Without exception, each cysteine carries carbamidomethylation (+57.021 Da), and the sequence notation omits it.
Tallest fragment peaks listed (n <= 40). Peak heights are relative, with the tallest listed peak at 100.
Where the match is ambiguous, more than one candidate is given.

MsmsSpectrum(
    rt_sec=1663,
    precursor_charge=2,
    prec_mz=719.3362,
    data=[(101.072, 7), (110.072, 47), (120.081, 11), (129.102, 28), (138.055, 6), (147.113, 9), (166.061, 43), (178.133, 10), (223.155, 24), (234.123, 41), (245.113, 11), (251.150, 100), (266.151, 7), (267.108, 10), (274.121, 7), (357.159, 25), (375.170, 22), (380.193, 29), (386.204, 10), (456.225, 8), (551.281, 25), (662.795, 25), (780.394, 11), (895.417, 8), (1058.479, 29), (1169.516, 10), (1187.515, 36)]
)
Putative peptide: LHEYN[+0.9840]TQFQEK, probability 0.95
Mods: deamidation on N5
Error: +0.4 ppm
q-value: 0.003
Protein: Phosphatidylinositol 3-kinase regulatory subunit alpha (PIK3R1, P27986)
Measured neutral mass: 1436.658 Da
What each peak is:
y1: 147.11
y4: 551.28
y6: 780.39
y7: 895.42
y8: 1058.48
y9: 1187.52
y10(2+): 662.80
b2: 251.15
b3: 380.19
y1-18: 129.10
y3-18: 386.20
y9-18: 1169.52
a2: 223.16
internal HE: 267.11
imm(Q): 101.07
imm(H): 110.07
imm(F): 120.08

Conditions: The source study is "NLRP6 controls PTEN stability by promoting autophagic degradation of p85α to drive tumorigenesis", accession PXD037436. This sample is of Homo sapiens origin. Sample conditions: treatment: Flag-p85α plasmid transfection; extract: anti-Flag immunoprecipitation, SDS-PAGE in-gel digest. The proteins underwent trypsin digestion. MS instrument: Q Exactive | fragmentation: HCD.